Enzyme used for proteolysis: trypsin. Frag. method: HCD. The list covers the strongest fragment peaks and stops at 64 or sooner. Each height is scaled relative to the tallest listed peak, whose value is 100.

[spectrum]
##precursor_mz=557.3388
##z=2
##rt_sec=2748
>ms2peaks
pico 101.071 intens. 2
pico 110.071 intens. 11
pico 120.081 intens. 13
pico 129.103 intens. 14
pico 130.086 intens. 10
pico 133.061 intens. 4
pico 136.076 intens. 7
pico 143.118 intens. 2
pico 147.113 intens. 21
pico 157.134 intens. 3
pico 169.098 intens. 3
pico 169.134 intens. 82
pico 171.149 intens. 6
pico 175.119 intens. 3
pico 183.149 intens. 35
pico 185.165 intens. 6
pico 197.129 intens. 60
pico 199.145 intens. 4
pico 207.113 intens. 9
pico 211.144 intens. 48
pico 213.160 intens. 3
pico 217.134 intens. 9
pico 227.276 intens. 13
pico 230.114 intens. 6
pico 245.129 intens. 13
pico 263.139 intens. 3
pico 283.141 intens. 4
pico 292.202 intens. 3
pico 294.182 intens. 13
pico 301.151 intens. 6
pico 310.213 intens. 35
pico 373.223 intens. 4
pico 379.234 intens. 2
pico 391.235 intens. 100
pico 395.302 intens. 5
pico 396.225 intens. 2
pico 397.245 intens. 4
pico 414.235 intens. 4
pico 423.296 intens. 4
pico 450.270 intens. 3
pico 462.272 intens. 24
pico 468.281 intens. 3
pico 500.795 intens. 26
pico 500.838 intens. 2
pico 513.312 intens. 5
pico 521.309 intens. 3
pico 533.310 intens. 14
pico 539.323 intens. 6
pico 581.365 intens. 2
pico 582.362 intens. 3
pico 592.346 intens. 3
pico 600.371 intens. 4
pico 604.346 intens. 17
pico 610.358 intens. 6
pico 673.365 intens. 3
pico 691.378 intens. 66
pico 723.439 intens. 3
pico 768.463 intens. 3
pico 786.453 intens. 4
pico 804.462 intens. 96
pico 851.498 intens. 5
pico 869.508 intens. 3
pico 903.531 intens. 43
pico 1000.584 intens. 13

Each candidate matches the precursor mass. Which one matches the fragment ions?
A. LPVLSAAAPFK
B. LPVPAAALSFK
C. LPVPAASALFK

Chosen: A (LPVLSAAAPFK). Looking at matched b and y ions, we get 16 for A, 8 for B and 8 for C.

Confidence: secure
Peak assignments: y1 = 147.113; y2 = 294.182; y3 = 391.235; y4 = 462.272; y5 = 533.310; y6 = 604.346; y7 = 691.378; y8 = 804.462; y9 = 903.531; y10 = 1000.584; y10^2 = 500.795; b2 = 211.144; b3 = 310.213; b4 = 423.296; b6 = 581.365; b8 = 723.439; y1-18 = 129.103; y1-17 = 130.086; y3-18 = 373.223; y7-18 = 673.365; y8-18 = 786.453; b3-18 = 292.202; a2 = 183.149; a4 = 395.302; internal AP = 169.098; internal PV-28 = 169.134; internal VL-28 = 185.165; internal PV = 197.129; internal VL = 213.160; internal PF-28 = 217.134; internal SAA = 230.114; internal PF = 245.129; internal SAAA = 301.151; internal PVLS = 397.245; internal PVLSA = 468.281; internal PVLSAA = 539.323; Imm-F = 120.081